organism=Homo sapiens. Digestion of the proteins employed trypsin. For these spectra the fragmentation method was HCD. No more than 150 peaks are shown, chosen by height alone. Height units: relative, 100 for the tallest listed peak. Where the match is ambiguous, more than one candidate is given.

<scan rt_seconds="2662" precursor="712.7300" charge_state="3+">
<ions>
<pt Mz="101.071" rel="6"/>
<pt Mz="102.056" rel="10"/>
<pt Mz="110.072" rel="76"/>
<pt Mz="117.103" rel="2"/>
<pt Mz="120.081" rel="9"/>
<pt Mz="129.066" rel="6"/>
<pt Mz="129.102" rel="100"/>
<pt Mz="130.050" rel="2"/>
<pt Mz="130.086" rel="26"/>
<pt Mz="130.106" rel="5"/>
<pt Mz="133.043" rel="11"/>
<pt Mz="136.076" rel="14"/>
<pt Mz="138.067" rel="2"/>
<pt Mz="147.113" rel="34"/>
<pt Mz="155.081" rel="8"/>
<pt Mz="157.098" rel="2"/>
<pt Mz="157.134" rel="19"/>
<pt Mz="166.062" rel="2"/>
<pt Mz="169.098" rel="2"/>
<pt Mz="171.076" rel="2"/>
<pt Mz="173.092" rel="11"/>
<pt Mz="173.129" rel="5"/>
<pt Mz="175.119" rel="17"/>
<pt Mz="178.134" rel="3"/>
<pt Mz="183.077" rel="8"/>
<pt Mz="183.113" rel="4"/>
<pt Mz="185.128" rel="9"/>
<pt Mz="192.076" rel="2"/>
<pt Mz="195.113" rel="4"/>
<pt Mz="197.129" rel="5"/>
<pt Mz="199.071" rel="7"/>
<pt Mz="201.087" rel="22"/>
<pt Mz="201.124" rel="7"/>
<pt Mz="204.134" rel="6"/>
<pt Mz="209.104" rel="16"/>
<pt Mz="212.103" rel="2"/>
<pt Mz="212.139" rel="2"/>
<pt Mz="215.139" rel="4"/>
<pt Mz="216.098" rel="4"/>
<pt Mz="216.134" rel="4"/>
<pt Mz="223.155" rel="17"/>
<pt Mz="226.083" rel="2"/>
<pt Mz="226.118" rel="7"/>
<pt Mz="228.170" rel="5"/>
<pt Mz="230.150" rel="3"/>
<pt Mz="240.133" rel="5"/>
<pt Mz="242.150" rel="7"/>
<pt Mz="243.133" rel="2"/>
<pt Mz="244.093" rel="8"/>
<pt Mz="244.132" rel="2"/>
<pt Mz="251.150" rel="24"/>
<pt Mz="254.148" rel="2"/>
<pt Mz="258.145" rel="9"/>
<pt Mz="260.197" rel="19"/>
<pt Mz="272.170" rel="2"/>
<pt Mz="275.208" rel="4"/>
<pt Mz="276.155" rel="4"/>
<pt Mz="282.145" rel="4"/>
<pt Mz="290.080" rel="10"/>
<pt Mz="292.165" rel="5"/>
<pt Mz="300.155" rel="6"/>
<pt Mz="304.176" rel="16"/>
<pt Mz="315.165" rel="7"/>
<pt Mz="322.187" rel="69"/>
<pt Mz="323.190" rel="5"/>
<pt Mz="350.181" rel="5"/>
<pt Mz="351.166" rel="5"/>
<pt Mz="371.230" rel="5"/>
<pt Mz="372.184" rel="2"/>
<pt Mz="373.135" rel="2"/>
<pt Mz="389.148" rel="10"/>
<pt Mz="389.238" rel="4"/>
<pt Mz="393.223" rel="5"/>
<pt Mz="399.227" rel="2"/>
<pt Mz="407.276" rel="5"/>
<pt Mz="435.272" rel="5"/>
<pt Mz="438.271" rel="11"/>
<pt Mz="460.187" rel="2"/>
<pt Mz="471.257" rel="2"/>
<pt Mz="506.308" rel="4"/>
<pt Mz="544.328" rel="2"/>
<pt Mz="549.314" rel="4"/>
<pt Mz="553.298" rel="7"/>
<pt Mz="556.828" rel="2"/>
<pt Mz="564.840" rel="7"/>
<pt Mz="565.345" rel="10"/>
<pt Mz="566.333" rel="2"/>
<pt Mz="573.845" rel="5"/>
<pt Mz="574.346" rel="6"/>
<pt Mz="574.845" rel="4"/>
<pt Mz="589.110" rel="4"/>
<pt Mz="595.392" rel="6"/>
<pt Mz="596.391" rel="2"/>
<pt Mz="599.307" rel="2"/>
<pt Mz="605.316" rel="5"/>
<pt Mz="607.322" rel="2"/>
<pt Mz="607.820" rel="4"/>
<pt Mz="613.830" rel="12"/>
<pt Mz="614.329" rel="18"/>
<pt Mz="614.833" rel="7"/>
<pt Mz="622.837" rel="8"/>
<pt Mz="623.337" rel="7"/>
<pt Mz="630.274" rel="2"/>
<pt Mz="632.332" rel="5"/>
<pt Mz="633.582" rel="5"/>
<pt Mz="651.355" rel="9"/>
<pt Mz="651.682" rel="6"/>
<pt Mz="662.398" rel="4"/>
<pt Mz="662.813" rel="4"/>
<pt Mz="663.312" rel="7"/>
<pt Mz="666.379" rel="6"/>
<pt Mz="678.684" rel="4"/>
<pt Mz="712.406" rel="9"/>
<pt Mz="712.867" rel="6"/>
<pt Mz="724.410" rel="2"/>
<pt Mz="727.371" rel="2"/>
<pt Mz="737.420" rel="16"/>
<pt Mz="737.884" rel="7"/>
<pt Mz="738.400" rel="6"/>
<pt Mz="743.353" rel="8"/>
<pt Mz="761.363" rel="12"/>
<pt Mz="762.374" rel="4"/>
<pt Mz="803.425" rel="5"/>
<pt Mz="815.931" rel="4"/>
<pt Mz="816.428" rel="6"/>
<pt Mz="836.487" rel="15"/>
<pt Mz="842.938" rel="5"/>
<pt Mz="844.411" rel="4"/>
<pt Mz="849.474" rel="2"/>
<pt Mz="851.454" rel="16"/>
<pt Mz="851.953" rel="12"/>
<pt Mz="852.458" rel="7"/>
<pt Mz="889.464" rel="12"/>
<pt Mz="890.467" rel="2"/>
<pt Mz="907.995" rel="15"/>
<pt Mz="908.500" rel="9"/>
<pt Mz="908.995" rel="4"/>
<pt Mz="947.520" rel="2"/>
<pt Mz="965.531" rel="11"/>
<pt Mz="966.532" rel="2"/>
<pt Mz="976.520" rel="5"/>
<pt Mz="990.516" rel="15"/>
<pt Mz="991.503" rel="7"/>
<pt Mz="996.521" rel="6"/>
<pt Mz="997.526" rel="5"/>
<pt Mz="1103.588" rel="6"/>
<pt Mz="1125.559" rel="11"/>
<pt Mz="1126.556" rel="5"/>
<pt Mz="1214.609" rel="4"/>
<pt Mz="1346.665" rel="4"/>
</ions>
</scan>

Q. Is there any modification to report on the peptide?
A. No, none to report.

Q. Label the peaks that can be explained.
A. 129.102 = y1-H2O+, 110.072 = imm H, 322.187 = b3+, 147.113 = y1+, 130.086 = y1-NH3+, 157.134 = a2+, 260.197 = y2+, 851.454 = y15++, 304.176 = b3-H2O+, 907.995 = y16++, 990.516 = y8+, 851.953 = y15++ isotope, 761.363 = y6+, 889.464 = y7+, 565.345 = b11-H2O++ isotope, 102.056 = imm E, 908.500 = y16++ isotope, 185.128 = b2+, 651.355 = y17+++, 743.353 = y6-H2O+, 852.458 = y15++ 2nd isotope, 737.884 = y12++, 242.150 = int LAG, 564.840 = b11-H2O++, 1103.588 = y9+, 101.071 = imm Q, 574.346 = b11++ isotope, 816.428 = y14++ isotope, 323.190 = b3+ isotope, 435.272 = b4+, 842.938 = y15-NH3++, 407.276 = a4+, 393.223 = int AHLA, 976.520 = y17++, 632.332 = y5+, 573.845 = b11++, 130.106 = y1-H2O+ isotope, 371.230 = y3-H2O+, 506.308 = b5+, 1346.665 = y11+, 815.931 = y14++, 908.995 = y16++ 2nd isotope, 574.845 = b11++ 2nd isotope, 662.398 = b7+, 1214.609 = y10-NH3+, 389.238 = y3+, 607.820 = y10-NH3++, 372.184 = y6-H2O++, 607.322 = y10-H2O++, 373.135 = int ENE, 890.467 = y7+ isotope, 471.257 = int VKDQ

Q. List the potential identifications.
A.
* IAHLAGVKDQLTKENEELK (0.99)